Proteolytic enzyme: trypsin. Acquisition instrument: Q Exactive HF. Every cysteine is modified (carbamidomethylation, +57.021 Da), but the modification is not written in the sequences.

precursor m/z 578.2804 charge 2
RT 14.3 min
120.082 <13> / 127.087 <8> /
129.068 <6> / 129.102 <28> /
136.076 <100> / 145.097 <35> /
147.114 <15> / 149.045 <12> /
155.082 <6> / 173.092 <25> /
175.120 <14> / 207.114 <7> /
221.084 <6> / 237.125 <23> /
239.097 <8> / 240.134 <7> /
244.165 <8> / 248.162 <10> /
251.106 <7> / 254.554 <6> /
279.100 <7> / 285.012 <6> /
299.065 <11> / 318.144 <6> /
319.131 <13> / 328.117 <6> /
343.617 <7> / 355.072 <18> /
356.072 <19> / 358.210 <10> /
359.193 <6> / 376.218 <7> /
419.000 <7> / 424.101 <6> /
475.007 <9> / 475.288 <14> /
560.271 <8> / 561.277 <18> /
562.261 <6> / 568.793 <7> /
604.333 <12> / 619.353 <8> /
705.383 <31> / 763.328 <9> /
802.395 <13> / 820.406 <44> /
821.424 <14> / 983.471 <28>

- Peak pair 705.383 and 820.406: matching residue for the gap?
  The distance between the peaks is 115.023, which fits the residue mass of aspartate (D), 115.027.

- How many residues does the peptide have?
  A total of 10 residues.

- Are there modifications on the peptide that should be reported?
  No, nothing to report.

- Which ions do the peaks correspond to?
  129.10  y1-H2O
136.08  Y immonium
145.10  a2
147.11  y1
155.08  b2-H2O
173.09  b2
248.16  y2
251.11  YD-CO internal
279.10  YD internal
318.14  b3-H2O
358.21  y3-H2O
359.19  y3-NH3
376.22  y3
475.29  y4
604.33  y5
705.38  y6
802.40  y7-H2O
820.41  y7
983.47  y8

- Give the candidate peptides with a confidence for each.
  ATYDTEVQTK (high, 99%)

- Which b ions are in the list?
  b2.

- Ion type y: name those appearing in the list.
  y1, y2, y3, y4, y5, y6, y7 and y8.

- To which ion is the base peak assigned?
  The signal at m/z 136.076 is annotated Y immonium: the immonium ion of tyrosine.